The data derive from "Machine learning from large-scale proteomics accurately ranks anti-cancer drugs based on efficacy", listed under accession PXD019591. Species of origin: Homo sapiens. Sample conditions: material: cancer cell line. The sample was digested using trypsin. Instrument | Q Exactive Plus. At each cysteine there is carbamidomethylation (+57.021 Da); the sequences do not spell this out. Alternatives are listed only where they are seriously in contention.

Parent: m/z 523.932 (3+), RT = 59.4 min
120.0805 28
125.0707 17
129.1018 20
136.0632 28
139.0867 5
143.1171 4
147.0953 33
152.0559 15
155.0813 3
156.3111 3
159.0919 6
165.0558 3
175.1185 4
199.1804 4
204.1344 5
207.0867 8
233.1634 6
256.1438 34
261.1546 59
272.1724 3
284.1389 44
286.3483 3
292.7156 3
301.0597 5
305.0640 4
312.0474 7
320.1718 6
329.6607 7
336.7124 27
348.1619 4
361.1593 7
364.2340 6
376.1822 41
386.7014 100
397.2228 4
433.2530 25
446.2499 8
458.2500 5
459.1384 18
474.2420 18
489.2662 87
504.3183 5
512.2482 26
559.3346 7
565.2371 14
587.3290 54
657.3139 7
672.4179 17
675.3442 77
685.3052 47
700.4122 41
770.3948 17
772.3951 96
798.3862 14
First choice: LLHS(+79.97)PGLPWLDGGK
How sure: very strong, 99%
Mods: phosphorylation on S4 | Theoretical neutral mass: 1568.7752 Da | Intensity explained: 74% | Cleavages seen: 8 of 13 | Protein: Endothelial transcription factor GATA-2 (GATA2, P23769) | Location: 89-102 | Measured neutral mass: 1568.774 Da | Termini: one end was not made by the enzyme
Fragment assignments: 204.13 = y2, 261.15 = y3, 376.18 = y4, 489.27 = y5, 675.34 = y6, 772.40 = y7, 386.70 = y7^2, 364.23 = b3, 685.31 = b6, 798.39 = b7, 129.10 = y1-18, 329.66 = y6-17^2, 433.25 = b4-98, 587.33 = b6-98, 700.41 = b7-98, 199.18 = a2, 657.31 = a6, 770.39 = a7, 155.08 = int. PG, 256.14 = int. PW-28, 284.14 = int. PW, 305.06 = int. HS(+79.97), 397.22 = int. LPW, 459.14 = int. HS(+79.97)PG, 512.25 = int. PWLD, 159.09 = imm W